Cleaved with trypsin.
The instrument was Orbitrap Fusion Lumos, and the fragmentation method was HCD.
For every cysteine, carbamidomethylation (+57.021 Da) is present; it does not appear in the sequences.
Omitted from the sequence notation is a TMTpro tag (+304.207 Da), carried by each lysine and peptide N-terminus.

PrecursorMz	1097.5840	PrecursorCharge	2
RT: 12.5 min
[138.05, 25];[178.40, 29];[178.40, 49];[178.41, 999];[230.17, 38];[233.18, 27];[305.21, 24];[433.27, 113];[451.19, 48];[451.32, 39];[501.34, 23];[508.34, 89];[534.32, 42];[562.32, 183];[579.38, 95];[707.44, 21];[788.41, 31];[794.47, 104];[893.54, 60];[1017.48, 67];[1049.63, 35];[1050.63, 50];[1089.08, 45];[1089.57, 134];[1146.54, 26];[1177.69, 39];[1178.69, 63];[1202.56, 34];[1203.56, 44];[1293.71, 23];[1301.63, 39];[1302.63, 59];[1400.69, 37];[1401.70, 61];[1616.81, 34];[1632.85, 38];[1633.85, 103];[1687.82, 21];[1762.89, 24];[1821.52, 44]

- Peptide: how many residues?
  The peptide is 15 residues long.

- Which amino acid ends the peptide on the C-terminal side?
  The residue is lysine (K).

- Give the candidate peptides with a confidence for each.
  1. QEPENDQGVVSQAGK: very high

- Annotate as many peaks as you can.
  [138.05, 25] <?>;[178.40, 29] <?>;[178.40, 49] <?>;[178.41, 999] <?>;[230.17, 38] <?>;[233.18, 27] <?>;[305.21, 24] <tag ion>;[433.27, 113] <b1>;[451.19, 48] <?>;[451.32, 39] <y1>;[501.34, 23] <?>;[508.34, 89] <y2>;[534.32, 42] <a2>;[562.32, 183] <b2>;[579.38, 95] <y3>;[707.44, 21] <y4>;[788.41, 31] <b4>;[794.47, 104] <y5>;[893.54, 60] <y6>;[1017.48, 67] <b6>;[1049.63, 35] <y8>;[1050.63, 50] <?>;[1089.08, 45] <precursor-NH3++>;[1089.57, 134] <?>;[1146.54, 26] <?>;[1177.69, 39] <y9>;[1178.69, 63] <?>;[1202.56, 34] <b8>;[1203.56, 44] <b8 M+1>;[1293.71, 23] <?>;[1301.63, 39] <b9>;[1302.63, 59] <b9 M+1>;[1400.69, 37] <b10>;[1401.70, 61] <b10 M+1>;[1616.81, 34] <?>;[1632.85, 38] <y13>;[1633.85, 103] <?>;[1687.82, 21] <?>;[1762.89, 24] <?>;[1821.52, 44] <?>

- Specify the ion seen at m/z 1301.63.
  The ion observed at m/z 1301.63 is b9. It represents the first 9 residues (QEPENDQGV), charge 1+.

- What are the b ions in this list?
  b1, b2, b4, b6, b8, b9 and b10.

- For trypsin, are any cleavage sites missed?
  No site was missed.

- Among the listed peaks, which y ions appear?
  y1, y2, y3, y4, y5, y6, y8, y9 and y13.